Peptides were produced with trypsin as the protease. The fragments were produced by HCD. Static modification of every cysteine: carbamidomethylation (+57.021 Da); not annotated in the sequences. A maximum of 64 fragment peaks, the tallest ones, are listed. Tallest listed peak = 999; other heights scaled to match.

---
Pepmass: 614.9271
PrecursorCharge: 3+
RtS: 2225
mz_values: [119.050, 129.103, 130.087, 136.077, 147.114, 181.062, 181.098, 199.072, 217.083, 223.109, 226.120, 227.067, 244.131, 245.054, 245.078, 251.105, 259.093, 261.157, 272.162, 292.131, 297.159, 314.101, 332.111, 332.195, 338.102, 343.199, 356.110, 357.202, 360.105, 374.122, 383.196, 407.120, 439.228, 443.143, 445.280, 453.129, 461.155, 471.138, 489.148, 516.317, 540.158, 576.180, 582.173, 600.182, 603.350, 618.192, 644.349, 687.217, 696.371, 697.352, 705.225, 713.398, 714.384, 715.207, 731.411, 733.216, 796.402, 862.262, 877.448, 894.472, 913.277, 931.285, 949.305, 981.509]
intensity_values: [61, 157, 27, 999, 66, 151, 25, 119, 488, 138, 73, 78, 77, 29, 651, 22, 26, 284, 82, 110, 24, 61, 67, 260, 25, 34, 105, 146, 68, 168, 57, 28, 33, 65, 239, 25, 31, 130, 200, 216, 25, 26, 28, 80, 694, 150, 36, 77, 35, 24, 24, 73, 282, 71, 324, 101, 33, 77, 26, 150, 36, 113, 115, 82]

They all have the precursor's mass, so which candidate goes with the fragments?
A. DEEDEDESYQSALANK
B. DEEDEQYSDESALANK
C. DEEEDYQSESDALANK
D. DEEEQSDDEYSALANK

A, DEEDEDESYQSALANK.

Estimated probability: 99%
Assignments: 136.08 = imm. Y; 603.35 = y6; 245.08 = b2; 217.08 = a2; 731.41 = y7; 261.16 = y2; 714.38 = y7-NH3; 332.20 = y3; 445.28 = y4; 516.32 = y5; 489.15 = b4; 374.12 = b3; 129.10 = y1-H2O; 618.19 = b5; 894.47 = y8; 357.20 = y7-H2O++; 223.11 = internal SY-CO; 471.14 = b4-H2O; 931.29 = b8-H2O; 292.13 = internal YQ; 356.11 = b3-H2O; 733.22 = b6; 272.16 = internal SAL; 981.51 = y9; 600.18 = b5-H2O; 227.07 = b2-H2O; 862.26 = b7; 244.13 = y2-NH3; 713.40 = y7-H2O; 715.21 = b6-H2O; 360.11 = internal DED; 332.11 = internal DES; 147.11 = y1; 314.10 = internal DES-H2O; 343.20 = internal SALA; 439.23 = y8-NH3++; 461.16 = a4; 130.09 = y1-NH3; 259.09 = internal EE; 877.45 = y8-NH3; 705.23 = a6; 251.11 = internal SY